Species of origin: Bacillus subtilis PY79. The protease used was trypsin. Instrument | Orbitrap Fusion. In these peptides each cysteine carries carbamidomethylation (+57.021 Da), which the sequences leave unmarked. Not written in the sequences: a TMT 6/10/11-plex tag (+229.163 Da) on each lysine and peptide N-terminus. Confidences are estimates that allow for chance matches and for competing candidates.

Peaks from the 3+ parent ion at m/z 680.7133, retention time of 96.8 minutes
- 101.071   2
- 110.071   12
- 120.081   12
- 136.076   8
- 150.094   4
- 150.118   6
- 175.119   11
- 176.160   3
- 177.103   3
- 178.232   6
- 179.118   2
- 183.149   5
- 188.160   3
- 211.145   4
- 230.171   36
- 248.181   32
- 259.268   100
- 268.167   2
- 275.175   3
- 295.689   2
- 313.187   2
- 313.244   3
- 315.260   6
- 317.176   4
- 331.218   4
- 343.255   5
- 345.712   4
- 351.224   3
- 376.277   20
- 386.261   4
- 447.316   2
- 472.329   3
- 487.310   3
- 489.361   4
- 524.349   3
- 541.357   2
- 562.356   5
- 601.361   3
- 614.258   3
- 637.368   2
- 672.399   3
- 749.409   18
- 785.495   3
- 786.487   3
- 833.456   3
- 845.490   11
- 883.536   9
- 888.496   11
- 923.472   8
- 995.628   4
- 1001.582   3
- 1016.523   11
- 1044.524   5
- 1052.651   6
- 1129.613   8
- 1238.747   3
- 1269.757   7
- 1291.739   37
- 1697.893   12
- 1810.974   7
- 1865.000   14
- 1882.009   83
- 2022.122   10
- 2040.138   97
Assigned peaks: no assignments
Candidate: none found
Observed mass: 2039.118 Da